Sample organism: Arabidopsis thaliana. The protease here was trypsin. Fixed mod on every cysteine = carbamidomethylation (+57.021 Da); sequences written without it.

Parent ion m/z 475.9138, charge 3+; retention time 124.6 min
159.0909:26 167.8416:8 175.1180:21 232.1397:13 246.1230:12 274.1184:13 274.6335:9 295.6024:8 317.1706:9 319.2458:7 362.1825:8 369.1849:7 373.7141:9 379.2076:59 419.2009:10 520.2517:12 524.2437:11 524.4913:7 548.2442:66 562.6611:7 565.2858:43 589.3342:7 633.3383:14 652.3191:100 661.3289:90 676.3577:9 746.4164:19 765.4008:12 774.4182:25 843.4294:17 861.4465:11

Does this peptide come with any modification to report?
Nope.

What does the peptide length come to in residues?
The peptide has 11 residues.

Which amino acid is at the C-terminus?
Arginine, R.

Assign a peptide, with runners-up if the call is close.
#1 FRDELLSWFGR (99%)

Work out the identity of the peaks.
W immonium (159.0909), y1 (175.1180), y2 (232.1397), SW-CO internal (246.1230), SW internal (274.1184), y4-NH3²⁺ (274.6335), y3-NH3 (362.1825), y3 (379.2076), b3 (419.2009), a4 (520.2517), b4 (548.2442), y4 (565.2858), y5 (652.3191), b5 (661.3289), a6 (746.4164), y6 (765.4008), b6 (774.4182), b7-H2O (843.4294), b7 (861.4465)

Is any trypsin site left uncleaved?
1 found, after R2.

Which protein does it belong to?
(thale cress) hypothetical protein (AT9943_LOCUS17649, A0A7G2F699), residues 4172 to 4182 (shared; other genes: 10).

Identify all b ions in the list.
b3, b4, b5, b6 and b7.

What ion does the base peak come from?
The annotation at m/z 652.3191 is y5, which stands for the last 5 residues (SWFGR), charge 1+.